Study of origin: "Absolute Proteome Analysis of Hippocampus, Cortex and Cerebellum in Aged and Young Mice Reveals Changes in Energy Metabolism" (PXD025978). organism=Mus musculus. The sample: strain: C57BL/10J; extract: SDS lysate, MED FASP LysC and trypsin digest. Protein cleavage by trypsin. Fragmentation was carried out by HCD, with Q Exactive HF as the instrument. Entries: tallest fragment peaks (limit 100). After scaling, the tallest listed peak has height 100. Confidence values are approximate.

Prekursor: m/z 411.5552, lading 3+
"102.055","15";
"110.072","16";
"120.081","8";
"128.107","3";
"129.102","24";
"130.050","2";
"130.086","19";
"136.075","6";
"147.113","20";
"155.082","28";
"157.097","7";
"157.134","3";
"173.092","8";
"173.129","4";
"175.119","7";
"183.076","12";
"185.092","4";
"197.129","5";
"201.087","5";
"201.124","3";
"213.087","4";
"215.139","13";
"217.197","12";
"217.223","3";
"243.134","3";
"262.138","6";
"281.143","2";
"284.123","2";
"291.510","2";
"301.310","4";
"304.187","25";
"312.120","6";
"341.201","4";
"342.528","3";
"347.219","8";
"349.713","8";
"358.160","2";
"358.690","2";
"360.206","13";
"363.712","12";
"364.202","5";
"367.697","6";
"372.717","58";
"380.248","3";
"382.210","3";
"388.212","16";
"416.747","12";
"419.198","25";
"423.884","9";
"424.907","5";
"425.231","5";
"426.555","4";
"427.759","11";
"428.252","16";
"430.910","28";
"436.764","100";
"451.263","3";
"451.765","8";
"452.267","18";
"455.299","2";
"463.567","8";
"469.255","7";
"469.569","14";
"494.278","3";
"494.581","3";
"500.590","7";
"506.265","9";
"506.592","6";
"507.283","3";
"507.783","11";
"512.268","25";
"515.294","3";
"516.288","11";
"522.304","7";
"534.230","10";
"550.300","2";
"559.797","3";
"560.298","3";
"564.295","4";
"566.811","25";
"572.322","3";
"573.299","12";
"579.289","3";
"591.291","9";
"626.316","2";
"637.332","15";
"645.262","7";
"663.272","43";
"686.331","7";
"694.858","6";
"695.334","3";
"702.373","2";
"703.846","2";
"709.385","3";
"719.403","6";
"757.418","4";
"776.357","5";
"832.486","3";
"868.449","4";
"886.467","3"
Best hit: EAEALSRTLDK (99%)
Formula: C51H89N15O20 | Calculated monoisotopic mass: 1231.6408 Da | Precursor mass error: +2.4 ppm | Share of listed intensity explained: 18% | Bonds covered: 6 of 10 | Protein: Partner of Y14 and mago (Pym1, Q8CHP5) | Taxon: Mus musculus | Observed mass: 1231.644 Da | Order taken from the database: E1-A2, S6-L9
Annotation: y1 (147.113); y2 (262.138); y6 (719.403); y6++ (360.206); y7 (832.486); y7++ (416.747); y8++ (452.267); b2 (201.087); y1-H2O (129.102); y1-NH3 (130.086); y6-NH3 (702.373); y9-H2O++ (507.783); b2-H2O (183.076); b3-H2O (312.120); a1 (102.055); a2 (173.092)